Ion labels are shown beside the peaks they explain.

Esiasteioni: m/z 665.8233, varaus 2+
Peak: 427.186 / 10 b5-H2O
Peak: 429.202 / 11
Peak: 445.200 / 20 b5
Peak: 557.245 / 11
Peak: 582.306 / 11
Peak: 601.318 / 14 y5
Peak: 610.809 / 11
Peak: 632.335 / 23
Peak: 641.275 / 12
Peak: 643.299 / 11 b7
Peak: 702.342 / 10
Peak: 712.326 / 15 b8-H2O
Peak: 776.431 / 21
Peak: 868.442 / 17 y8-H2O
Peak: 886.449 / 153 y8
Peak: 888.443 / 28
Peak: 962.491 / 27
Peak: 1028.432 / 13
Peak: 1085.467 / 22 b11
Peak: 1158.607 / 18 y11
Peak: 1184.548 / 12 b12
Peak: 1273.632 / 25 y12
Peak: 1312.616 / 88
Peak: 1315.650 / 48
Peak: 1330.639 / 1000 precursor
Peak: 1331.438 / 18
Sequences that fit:
  GN[Deamidated]GSKPTSPEEVK, 0.95
Modifications: deamidation on N2
Formula: C55H91N15O23
Calculated monoisotopic mass: 1329.6412 Da
Precursor error: -6.9 ppm
Matched intensity: 80%
Backbone bonds with an ion: 7 of 12
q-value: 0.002
Residues whose order the peaks leave open: G3-K5, P6-T7, P9-E11

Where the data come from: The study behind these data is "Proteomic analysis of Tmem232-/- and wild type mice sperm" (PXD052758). The sample material stems from Mus musculus. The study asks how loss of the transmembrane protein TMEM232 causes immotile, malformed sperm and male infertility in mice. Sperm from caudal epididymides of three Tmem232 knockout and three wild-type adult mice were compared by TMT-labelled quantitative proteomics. Sample details: material: sperm from caudal epididymis; time: 8 weeks old; multiplexed genotypes: Tmem232 knockout and wild type. Proteolysis was carried out with trypsin. The measurements were made on timsTOF Pro. Where isotope peaks gave a fragment's charge, it was converted to its singly charged m/z.